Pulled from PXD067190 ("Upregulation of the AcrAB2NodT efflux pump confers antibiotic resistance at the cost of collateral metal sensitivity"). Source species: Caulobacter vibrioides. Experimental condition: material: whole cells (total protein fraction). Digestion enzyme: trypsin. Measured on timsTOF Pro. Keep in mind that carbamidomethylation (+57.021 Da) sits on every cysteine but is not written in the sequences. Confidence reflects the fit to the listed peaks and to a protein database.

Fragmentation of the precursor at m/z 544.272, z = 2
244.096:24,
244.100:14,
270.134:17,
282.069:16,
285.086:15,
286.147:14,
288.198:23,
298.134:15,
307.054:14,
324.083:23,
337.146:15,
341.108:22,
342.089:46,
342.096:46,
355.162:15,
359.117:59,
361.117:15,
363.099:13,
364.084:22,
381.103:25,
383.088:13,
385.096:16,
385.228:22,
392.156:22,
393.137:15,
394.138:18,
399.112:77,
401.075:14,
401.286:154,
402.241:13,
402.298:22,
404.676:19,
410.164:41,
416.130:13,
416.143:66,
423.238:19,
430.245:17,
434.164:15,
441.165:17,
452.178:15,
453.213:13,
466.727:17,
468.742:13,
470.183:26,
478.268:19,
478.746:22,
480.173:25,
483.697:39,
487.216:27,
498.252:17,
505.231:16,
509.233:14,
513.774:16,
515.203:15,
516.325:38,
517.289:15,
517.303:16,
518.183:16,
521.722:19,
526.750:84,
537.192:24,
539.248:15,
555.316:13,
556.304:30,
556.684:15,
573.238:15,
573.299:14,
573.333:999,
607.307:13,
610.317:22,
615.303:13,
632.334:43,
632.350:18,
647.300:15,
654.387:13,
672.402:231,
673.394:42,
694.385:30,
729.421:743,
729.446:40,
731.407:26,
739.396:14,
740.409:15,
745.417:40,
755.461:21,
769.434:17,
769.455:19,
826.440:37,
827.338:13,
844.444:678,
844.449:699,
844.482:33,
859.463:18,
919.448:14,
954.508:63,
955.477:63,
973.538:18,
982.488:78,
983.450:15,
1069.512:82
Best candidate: DQDGVGDLIR [confident, 99%]
Modifications: none; Formula: C44H74N14O18; Theoretical neutral mass: 1086.5306 Da; Explained intensity: 58%; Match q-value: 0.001; Order not shown by the fragments: D1-Q2, G6-D7, I9-R10
Explained peaks: 573.333 y5 | 729.421 y7 | 844.449 y8 | 672.402 y6 | 401.286 y3 | 399.112 b4-NH3 | 416.143 b4 | 955.477 y9-NH3 | 954.508 y9-H2O | 359.117 b3 | 342.096 b3-NH3 | 826.440 y8-H2O | 556.304 y5-NH3 | 487.216 a5 | 244.096 b2 | 288.198 y2 | 341.108 b3-H2O | 515.203 b5 | 654.387 y6-H2O | 555.316 y5-H2O